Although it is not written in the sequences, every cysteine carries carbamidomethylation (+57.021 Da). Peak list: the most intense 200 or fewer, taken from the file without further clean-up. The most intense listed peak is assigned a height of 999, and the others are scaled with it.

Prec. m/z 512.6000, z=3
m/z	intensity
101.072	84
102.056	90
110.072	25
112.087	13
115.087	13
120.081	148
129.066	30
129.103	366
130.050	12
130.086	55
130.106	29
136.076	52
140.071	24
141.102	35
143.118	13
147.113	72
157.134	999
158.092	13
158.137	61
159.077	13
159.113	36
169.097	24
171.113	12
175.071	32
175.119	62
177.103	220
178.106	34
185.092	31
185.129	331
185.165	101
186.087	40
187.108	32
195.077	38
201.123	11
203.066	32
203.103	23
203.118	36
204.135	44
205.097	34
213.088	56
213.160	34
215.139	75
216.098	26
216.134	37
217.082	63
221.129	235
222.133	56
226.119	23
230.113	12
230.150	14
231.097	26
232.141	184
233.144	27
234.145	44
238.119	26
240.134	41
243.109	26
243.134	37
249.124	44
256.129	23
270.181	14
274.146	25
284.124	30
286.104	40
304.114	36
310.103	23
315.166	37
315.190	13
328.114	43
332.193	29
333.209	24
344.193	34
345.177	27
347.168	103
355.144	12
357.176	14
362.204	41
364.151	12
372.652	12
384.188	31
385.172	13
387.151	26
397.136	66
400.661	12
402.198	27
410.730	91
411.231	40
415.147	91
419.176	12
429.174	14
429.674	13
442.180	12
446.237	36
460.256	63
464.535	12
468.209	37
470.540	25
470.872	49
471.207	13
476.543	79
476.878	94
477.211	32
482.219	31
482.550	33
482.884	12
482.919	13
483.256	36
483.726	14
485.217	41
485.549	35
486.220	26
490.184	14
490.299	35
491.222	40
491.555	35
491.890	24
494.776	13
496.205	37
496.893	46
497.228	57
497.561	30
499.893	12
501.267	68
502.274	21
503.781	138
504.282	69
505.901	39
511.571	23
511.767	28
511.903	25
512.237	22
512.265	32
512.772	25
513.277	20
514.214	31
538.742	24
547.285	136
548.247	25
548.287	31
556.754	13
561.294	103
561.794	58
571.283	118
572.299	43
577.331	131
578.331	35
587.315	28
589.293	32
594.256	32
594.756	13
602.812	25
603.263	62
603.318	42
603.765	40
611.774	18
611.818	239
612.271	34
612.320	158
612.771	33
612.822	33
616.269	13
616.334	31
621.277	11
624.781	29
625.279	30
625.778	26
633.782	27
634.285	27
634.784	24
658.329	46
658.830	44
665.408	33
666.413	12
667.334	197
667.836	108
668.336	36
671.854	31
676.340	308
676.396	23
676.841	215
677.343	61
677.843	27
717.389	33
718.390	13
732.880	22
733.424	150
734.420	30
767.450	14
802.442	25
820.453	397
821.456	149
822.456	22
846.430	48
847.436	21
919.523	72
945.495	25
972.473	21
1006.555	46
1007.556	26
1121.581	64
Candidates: {"ALETDSVSGVSKQSK": "99%"}
Modifications: none | Molecular formula: C63H110N18O26 | Calculated monoisotopic mass: 1534.7839 Da | Precursor error: -3.7 ppm | Intensity explained: 54% | Taxon: Homo sapiens | Neutral mass: 1534.778 Da | Order not fixed by the main ion series: none
Peak annotations:
147.11 → y1 +K
234.15 → y2 +S
362.20 → y3 +Q
490.30 → y4 +K
577.33 → y5 +S
676.40 → y6 +V
733.42 → y7 +G
820.45 → y8 +S
410.73 → y8 2+
919.52 → y9 +V
1006.56 → y10 +S
503.78 → y10 2+
1121.58 → y11 +D
561.29 → y11 2+
611.82 → y12 2+ +T
676.34 → y13 2+ +E
732.88 → y14 2+ +L
185.13 → b2 +AL
129.10 → y1-H2O
130.09 → y1-NH3
216.13 → y2-H2O
344.19 → y3-H2O
345.18 → y3-NH3
802.44 → y8-H2O
494.78 → y10-H2O 2+
602.81 → y12-H2O 2+
667.33 → y13-H2O 2+
157.13 → a2
159.11 → int. SV-CO
169.10 → int. SV-H2O
175.07 → int. DS-CO
187.11 → int. SV
203.07 → int. DS
203.10 → int. ET-CO
213.09 → int. ET-H2O
215.14 → int. LE-CO
216.10 → int. QS
217.08 → int. TD
231.10 → int. ET
243.13 → int. LE
286.10 → int. TDS-H2O
304.11 → int. TDS
101.07 → Q immonium
102.06 → E immonium
130.11 → y1-H2O M+1
158.14 → a2 M+1
411.23 → y8 2+ M+1
504.28 → y10 2+ M+1
561.79 → y11 2+ M+1
578.33 → y5 M+1
612.32 → y12 2+ M+1
612.82 → y12 2+ M+2
667.84 → y13-H2O 2+ M+1
668.34 → y13-H2O 2+ M+2
676.84 → y13 2+ M+1
677.34 → y13 2+ M+2
677.84 → y13 2+ M+3
821.46 → y8 M+1
822.46 → y8 M+2
1007.56 → y10 M+1

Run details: Source organism: Homo sapiens. Conditions of this sample: strain: K562; material: nuclear fraction; extract: total protein; method: nanoLC-MS/MS Q Exactive Plus, data-dependent. The digest was prepared with trypsin. Spectra were acquired by HCD fragmentation.